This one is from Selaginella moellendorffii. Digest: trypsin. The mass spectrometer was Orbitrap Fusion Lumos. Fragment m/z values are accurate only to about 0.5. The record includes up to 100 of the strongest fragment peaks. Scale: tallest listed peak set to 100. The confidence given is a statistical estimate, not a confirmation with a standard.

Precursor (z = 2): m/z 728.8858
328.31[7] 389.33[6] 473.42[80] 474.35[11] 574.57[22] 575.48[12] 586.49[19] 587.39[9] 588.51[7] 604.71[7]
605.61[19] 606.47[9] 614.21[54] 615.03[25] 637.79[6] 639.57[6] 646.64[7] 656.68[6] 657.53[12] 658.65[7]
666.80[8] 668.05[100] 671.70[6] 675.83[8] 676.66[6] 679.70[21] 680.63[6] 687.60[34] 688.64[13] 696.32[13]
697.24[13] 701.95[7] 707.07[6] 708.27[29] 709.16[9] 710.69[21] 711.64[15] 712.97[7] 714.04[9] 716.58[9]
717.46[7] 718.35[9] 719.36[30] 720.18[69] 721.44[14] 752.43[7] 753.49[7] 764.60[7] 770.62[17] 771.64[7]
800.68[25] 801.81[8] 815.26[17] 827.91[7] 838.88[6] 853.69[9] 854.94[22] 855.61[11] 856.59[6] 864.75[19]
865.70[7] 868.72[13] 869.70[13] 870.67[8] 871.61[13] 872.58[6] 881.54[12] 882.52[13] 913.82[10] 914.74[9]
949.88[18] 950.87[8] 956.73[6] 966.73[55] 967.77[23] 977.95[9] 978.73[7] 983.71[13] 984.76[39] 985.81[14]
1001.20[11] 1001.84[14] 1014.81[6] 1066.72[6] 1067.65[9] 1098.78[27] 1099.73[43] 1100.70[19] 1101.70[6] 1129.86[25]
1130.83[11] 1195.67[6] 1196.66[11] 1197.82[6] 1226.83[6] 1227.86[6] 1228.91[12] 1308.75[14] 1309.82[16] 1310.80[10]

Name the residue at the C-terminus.
Lysine [K].

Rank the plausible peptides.
1. NNVDTLITIPNDK (confidence 99%)

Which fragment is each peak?
473.42 y4+
586.49 y5+
687.60 y6+
800.68 y7+
913.82 y8+
1014.81 y9+
1129.86 y10+
1228.91 y11+
328.31 b3+
657.53 b6+
770.62 b7+
871.61 b8+
984.76 b9+
639.57 b6-H2O+
853.69 b8-H2O+
966.73 b9-H2O+
956.73 a9+
720.18 p-H2O++
474.35 y4+ 13C
587.39 y5+ 13C
658.65 b6+ 13C
688.64 y6+ 13C
771.64 b7+ 13C
801.81 y7+ 13C
872.58 b8+ 13C
967.77 b9-H2O+ 13C
985.81 b9+ 13C
1130.83 y10+ 13C

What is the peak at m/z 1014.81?
m/z 1014.81 is due to y9+, that is, the last 9 residues (TLITIPNDK), charge 1+.